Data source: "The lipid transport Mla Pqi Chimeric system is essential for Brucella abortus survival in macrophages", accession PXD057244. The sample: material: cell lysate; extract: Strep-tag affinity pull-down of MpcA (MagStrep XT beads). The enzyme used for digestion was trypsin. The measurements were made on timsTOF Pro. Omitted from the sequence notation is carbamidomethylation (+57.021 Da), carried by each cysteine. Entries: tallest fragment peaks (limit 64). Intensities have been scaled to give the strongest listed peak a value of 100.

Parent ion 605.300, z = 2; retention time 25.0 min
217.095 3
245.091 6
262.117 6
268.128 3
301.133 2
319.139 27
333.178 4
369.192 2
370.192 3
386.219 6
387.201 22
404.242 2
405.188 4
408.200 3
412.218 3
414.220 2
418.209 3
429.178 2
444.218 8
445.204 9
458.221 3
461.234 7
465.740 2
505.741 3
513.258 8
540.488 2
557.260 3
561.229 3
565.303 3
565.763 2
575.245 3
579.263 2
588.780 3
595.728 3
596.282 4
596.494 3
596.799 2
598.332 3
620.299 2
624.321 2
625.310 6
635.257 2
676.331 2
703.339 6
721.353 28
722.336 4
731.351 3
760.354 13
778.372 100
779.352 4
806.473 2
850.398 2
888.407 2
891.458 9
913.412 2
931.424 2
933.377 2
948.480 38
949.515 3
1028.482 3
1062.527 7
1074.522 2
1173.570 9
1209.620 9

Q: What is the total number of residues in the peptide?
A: Residues: 11.

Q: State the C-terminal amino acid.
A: K, lysine.

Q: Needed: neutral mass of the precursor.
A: With 1.00728 as the proton mass, (m/z − 1.00728) × 2 = 1208.585 Da.

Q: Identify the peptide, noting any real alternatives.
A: FNGIGPYQDAK (almost certain, 99%)

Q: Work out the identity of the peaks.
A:
mz,ion
245.091,b2-17
262.117,b2
301.133,b3-18
319.139,b3
333.178,y3
414.220,b4-18
461.234,y4
465.740,y9-18^2+
575.245,int PYQDA
703.339,y6-18
721.353,y6
731.351,b7-18
760.354,y7-18
778.372,y7
891.458,y8
948.480,y9
1062.527,y10